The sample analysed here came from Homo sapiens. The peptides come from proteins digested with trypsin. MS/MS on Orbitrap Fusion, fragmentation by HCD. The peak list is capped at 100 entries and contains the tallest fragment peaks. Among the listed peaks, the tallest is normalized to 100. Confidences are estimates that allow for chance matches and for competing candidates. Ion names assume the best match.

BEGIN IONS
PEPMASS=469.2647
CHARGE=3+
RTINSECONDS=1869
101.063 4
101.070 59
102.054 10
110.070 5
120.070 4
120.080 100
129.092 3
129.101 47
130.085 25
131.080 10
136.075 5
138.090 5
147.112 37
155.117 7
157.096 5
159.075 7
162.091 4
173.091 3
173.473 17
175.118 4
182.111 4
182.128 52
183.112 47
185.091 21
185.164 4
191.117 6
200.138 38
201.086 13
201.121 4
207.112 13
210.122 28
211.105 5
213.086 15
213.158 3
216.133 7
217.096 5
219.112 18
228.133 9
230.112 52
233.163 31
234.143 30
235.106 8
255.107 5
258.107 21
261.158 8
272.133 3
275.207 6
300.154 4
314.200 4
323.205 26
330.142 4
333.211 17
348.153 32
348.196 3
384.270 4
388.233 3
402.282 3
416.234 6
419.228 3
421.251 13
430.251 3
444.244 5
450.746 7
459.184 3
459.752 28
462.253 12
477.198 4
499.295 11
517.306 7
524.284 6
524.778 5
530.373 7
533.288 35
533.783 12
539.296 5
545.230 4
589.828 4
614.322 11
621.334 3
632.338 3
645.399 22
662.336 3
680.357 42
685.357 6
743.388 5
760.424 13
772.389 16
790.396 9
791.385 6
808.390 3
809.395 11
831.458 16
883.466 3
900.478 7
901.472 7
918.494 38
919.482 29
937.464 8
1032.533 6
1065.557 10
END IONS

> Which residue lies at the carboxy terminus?
Lysine, i.e. K.

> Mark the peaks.
147.112 y1; 275.207 y2; 530.373 y4; 645.399 y5; 323.205 y5++; 760.424 y6; 831.458 y7; 416.234 y7++; 918.494 y8; 459.752 y8++; 1065.557 y9; 533.288 y9++; 589.828 y10++; 228.133 b2; 129.101 y1-H2O; 130.085 y1-NH3; 314.200 y5-H2O++; 743.388 y6-NH3; 900.478 y8-H2O; 901.472 y8-NH3; 450.746 y8-H2O++; 524.284 y9-H2O++; 524.778 y9-NH3++; 210.122 b2-H2O; 211.105 b2-NH3; 621.334 b11-H2O++; 101.070 a1; 200.138 a2; 131.080 int(SA-CO); 159.075 int(SA); 185.164 int(VL-CO); 207.112 int(FS-CO); 213.158 int(VL); 217.096 int(FS-H2O); 233.163 int(LF-CO); 235.106 int(FS); 261.158 int(LF); 272.133 int(DR); 384.270 int(RVK); 419.228 int(LFSA); 499.295 int(DRVK); 120.080 imm(F)

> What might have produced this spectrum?
QVLFSADDRVKK
Probability correct: 99%

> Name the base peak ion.
The peak at m/z 120.080 is assigned to imm(F), which represents the immonium ion of phenylalanine.

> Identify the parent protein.
Fructose-bisphosphate aldolase C (ALDOC, P09972), residues 61 to 72.